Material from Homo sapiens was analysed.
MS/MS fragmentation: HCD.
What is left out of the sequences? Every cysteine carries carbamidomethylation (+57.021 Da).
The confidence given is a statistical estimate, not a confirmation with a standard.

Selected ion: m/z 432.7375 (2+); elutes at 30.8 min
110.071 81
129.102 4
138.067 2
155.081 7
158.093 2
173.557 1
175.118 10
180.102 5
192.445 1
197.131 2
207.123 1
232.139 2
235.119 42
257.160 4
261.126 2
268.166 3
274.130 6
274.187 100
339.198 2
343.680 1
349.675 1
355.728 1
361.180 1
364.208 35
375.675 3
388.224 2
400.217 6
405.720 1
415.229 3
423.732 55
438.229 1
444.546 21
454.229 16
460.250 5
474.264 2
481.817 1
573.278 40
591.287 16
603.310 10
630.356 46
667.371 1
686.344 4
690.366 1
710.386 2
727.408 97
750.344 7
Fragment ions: 175.12 -> y1 +R | 274.19 -> y2 +V | 460.25 -> y4 +AD | 630.36 -> y6 +GL | 727.41 -> y7 +P | 364.21 -> y7^2 | 235.12 -> b2 +HP | 591.29 -> b6 | 158.09 -> y1-17 | 257.16 -> y2-17 | 710.39 -> y7-17 | 274.13 -> b3-18 | 573.28 -> b6-18 | 207.12 -> a2 | 423.73 -> precursor-18^2 | 155.08 -> internal PG | 268.17 -> internal PGL | 454.23 -> internal PGLAD | 110.07 -> Imm-H
Best hit: HPGLADVR, probability 65%